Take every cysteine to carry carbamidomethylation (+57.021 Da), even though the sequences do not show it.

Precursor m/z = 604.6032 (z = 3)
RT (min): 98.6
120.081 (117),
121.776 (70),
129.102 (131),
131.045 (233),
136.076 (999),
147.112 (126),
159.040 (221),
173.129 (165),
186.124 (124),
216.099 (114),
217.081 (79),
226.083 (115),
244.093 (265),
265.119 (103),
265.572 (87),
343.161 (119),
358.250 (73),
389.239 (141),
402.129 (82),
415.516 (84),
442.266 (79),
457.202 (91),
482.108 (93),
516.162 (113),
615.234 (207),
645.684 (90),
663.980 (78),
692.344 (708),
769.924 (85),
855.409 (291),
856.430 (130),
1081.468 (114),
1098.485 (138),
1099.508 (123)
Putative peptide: (carb)-DNENVVNEYSSELEK, 85%
Modifications: carbamylation on the N-terminus | Formula: C74H114N20O33 | Precursor error: +1.1 ppm | Bond coverage: 9 of 14 | Protein: Fibrinogen beta chain (FGB, P02675) | Taxon: Homo sapiens | Precursor neutral mass: 1810.788 Da | Residues the ladder does not order: N2-E3, N7-E8, S10-E12, L13-E14
Peaks accounted for:
147.112 → y1
389.239 → y3
692.344 → y6
855.409 → y7
1098.485 → y9
159.040 → b1
402.129 → b3
516.162 → b4
615.234 → b5
129.102 → y1-H2O
1081.468 → y9-NH3
131.045 → a1
216.099 → internal NE-CO
217.081 → internal SE
226.083 → internal NE-H2O
244.093 → internal NE
343.161 → internal ENV
457.202 → internal NENV
136.076 → imm(Y)

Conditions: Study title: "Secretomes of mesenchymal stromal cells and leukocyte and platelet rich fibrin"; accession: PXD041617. Sampled organism(s): Homo sapiens. Proteolysis was carried out with trypsin. Spectra were recorded on LTQ Orbitrap Elite using HCD fragmentation.